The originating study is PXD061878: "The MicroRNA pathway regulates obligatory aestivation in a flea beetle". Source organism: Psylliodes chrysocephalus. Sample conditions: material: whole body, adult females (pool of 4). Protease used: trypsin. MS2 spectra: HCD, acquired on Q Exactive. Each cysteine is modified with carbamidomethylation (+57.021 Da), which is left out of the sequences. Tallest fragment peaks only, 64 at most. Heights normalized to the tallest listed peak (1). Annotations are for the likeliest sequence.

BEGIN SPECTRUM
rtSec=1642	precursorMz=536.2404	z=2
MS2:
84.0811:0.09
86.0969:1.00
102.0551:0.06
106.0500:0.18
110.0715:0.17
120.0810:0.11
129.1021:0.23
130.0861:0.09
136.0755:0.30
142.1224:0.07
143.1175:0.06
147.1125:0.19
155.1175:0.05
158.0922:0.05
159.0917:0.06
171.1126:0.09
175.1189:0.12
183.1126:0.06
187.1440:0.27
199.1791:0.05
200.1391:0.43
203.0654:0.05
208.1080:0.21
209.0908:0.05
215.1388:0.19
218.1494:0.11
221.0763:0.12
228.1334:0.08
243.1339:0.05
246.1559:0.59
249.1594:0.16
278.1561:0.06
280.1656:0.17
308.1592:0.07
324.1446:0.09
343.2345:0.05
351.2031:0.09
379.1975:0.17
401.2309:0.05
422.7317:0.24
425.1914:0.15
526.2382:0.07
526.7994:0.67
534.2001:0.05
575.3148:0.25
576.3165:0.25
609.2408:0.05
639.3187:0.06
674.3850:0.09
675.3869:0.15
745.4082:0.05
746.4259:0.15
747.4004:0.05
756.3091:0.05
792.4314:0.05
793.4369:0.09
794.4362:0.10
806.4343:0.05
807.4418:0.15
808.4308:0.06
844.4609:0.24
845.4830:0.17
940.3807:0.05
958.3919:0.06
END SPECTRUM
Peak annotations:
m/z 106.0500: y1
m/z 221.0763: y2
m/z 534.2001: y5
m/z 958.3919: y8
m/z 215.1388: b2
m/z 639.3187: b5
m/z 203.0654: y2-H2O
m/z 940.3807: y8-H2O
m/z 187.1440: a2
m/z 425.1914: int TWH
m/z 526.2382: int TWHT
m/z 86.0969: imm L/I
m/z 110.0715: imm H
m/z 159.0917: imm W
Leading candidate: ITWHTPDDS
Probability: 99%
Other contenders: none close
Chemical formula: C47H66N12O17 | Intensity explained: 26% | Backbone bonds with an ion: 6 of 8 | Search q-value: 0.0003 | From protein: Heterochromatin protein 1 (PSYICH_LOCUS5745, A0A9P0GBQ3) | Position in protein: 308-316 | Measured neutral mass: 1070.466 Da | Order not shown by the fragments: W3-H4, P6-D7